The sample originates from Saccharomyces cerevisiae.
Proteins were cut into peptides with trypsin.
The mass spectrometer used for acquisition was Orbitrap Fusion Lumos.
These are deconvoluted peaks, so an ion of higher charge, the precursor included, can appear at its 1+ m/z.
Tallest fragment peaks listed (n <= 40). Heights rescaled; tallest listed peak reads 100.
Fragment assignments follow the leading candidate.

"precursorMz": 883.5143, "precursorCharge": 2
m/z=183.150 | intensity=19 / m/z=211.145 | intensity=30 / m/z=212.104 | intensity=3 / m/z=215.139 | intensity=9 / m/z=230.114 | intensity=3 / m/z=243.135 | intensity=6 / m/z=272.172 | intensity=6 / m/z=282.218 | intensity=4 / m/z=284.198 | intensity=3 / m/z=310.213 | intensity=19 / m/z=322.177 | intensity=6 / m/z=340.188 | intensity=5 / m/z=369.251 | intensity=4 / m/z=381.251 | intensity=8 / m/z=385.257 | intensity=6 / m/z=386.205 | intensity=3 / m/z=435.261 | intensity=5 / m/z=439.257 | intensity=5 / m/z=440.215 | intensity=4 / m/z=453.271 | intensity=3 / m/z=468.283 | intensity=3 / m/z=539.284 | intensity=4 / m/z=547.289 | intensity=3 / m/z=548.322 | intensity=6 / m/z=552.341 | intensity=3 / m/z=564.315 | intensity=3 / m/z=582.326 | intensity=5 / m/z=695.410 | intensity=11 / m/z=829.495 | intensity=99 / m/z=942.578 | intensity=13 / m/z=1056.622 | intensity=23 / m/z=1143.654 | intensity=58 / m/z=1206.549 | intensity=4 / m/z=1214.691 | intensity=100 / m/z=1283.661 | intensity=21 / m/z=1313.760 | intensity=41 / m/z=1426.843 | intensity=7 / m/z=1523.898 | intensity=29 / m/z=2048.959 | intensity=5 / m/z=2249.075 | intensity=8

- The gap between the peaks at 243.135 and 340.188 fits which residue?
  A difference of 97.053 is observed; it matches proline (P), residue mass 97.053.

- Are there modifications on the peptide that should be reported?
  No, there is none to report.

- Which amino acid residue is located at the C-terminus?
  Arginine (R)

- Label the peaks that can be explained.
  y2+ +PR: 272.172
y3+ +L: 385.257
y4+ +Y: 548.322
y7+ +PAI: 829.495
y8+ +I: 942.578
y9+ +N: 1056.622
y10+ +S: 1143.654
y11+ +A: 1214.691
y12+ +V: 1313.760
y13+ +L: 1426.843
y14+ +P: 1523.898
b2+ +EI: 243.135
b3+ +P: 340.188
b4+ +L: 453.271
b5+ +V: 552.341
b3-H2O+: 322.177
b4-H2O+: 435.261
a2+: 215.139
int. IP-CO: 183.150
int. IP: 211.145
int. LVA: 284.198
int. PLV: 310.213
int. PLVA: 381.251
int. ASNI: 386.205
int. PLVAS: 468.283
int. PLVASN: 582.326

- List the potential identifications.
  EIPLVASNIPAIYLPR
Probability: 0.99
Not ruled out: none in contention

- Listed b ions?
  b2, b3, b4 and b5.

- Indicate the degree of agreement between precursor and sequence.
  Theoretical m/z 883.5142; mass error +0.1 ppm.

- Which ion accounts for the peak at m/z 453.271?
  mz=453.271; ion=b4+; description=the first 4 residues (EIPL), charge 1+

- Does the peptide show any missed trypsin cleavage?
  Count: 0.